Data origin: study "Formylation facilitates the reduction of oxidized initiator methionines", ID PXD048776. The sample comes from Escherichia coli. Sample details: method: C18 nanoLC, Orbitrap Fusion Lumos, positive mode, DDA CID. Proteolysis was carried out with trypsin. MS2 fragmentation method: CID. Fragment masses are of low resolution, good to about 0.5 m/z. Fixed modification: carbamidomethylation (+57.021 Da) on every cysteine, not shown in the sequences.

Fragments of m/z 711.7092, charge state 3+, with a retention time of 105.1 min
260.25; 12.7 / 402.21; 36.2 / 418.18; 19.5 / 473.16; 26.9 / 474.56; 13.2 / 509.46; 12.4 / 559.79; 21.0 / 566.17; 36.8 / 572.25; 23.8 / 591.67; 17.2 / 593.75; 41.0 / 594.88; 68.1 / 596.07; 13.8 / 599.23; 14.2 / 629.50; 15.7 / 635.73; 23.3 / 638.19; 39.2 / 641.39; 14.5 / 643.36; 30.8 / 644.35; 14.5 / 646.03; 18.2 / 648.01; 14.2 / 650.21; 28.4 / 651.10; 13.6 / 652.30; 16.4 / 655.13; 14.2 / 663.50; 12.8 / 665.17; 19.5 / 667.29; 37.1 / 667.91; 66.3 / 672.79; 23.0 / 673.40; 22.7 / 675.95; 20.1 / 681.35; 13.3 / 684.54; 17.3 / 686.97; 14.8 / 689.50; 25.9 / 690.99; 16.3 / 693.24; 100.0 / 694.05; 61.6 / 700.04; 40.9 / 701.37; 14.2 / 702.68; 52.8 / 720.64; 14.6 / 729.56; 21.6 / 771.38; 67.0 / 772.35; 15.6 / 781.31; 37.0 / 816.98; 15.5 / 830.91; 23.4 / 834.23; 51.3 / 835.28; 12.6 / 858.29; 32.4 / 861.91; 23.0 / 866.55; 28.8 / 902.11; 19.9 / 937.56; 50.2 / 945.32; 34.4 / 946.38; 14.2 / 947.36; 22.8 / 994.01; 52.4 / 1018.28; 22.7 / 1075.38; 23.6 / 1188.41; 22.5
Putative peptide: LM[+31.9898]EEEGILAGISSGAAVAAALK (80%)
Precursor neutral mass: 2132.106 Da
Peak annotations:
| m/z | ion |
|---|---|
| 594.88 | b(11)++ |
| 771.38 | y(9)+ |
| 994.01 | b(21)++ |
| 834.23 | b(7)+ |
| 937.56 | b(20)++ |
| 593.75 | y(14)++ |
| 638.19 | b(12)++ |
| 781.31 | b(16)++ |
| 402.21 | y(4)+ |
| 945.32 | y(11)+ |
| 858.29 | y(10)+ |
| 643.36 | y(7)+ |
| 866.55 | b(18)++ |
| 650.21 | y(15)++ |
| 473.16 | y(5)+ |
| 572.25 | y(6)+ |
| 1075.38 | b(10)+ |
| 830.91 | b(17)++ |
| 672.79 | b(13)-H2O++ |
| 947.36 | b(8)+ |
| 1018.28 | b(9)+ |
| 1188.41 | b(11)+ |
| 902.11 | b(19)++ |
| 646.03 | b(5)-H2O+ |
| 772.35 | y(9)+ M+1 |
| 641.39 | y(15)-H2O++ |
| 644.35 | y(7)+ M+1 |
| 701.37 | b(14)-H2O++ |
| 946.38 | y(11)+ M+1 |
| 835.28 | b(7)+ M+1 |